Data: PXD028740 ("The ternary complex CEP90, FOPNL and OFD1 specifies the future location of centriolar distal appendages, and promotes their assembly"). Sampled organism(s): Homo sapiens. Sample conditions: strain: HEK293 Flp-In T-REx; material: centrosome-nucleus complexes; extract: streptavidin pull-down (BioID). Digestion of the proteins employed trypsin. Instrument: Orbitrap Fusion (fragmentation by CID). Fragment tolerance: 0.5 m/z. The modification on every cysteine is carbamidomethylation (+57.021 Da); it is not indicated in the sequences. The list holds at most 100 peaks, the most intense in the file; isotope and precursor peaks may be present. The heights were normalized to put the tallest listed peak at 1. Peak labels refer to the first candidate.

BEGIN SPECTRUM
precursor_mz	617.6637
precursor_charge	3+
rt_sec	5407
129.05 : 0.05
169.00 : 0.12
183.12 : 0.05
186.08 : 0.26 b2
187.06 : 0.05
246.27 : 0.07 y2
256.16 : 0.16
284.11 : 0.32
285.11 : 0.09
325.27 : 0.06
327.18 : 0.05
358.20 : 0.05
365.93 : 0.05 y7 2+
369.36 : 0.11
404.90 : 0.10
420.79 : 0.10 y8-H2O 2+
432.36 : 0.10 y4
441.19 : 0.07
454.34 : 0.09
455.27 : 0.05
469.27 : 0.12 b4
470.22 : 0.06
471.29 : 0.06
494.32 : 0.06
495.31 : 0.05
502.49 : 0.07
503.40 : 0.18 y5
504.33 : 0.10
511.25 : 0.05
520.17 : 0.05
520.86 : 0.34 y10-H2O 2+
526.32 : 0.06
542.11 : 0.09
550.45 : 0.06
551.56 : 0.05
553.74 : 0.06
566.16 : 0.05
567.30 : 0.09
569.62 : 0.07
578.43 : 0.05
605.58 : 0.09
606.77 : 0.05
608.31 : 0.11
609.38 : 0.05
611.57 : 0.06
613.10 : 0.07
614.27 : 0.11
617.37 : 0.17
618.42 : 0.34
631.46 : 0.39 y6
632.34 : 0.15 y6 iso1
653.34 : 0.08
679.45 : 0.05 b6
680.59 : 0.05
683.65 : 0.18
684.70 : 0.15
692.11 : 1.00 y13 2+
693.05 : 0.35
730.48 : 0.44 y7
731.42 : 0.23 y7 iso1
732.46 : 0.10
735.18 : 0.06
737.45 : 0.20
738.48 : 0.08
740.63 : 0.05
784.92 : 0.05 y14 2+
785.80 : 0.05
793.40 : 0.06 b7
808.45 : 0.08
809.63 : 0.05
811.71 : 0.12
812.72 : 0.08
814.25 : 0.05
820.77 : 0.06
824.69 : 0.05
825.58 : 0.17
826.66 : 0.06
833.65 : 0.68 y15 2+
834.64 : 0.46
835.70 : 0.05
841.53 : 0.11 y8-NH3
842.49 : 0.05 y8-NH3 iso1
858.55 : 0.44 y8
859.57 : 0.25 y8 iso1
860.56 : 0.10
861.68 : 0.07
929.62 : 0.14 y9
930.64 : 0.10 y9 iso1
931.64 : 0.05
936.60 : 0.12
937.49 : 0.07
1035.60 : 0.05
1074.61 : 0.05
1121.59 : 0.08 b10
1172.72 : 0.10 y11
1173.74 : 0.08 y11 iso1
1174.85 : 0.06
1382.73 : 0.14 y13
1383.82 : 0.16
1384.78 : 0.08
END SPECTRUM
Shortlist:
1. GQPWPLNEAQVQASVVK: 99%
PTMs: none | Formula: C83H131N23O25 | Share of listed intensity explained: 45% | Cleavages seen: 12 of 16 | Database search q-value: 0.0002 | Protein: Treacle protein (TCOF1, Q13428) | Protein positions: 1301-1317 | Measured neutral mass: 1849.969 Da | Residues the ladder does not order: G1-Q2, P5-L6, S14-V15, V16-K17